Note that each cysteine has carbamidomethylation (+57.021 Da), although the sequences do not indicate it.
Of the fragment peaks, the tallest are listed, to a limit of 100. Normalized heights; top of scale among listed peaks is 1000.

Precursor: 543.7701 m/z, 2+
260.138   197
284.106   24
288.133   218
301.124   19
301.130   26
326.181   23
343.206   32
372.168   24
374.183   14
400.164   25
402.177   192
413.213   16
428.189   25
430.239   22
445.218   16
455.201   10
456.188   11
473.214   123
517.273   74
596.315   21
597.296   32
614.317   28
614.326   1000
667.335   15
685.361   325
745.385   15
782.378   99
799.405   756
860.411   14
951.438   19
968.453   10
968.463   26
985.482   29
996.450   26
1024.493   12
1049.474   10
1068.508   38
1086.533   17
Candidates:
1. TWNAPSSPAR (confidence 99%)
Calculated mass: 1085.5254 Da; Precursor error: +0.2 ppm; Matched intensity: 92%; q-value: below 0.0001; Organism: Caulobacter vibrioides
Annotation:
  260.138 a2
  288.133 b2
  301.130 internal WN
  326.181 y3-NH3
  343.206 y3
  372.168 internal WNA
  374.183 a3
  402.177 b3
  413.213 y4-NH3
  430.239 y4
  445.218 a4
  455.201 b4-H2O
  456.188 b4-NH3
  473.214 b4
  517.273 y5
  596.315 y6-H2O
  597.296 y6-NH3
  614.326 y6
  685.361 y7
  782.378 y8-NH3
  799.405 y8
  968.463 y9-NH3
  985.482 y9
  1086.533 parent

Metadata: The sample originates from Caulobacter vibrioides NA1000. Recorded for this sample: strain: NA1000; material: whole cells. Peptides were produced with trypsin as the protease. Source instrument: timsTOF Pro.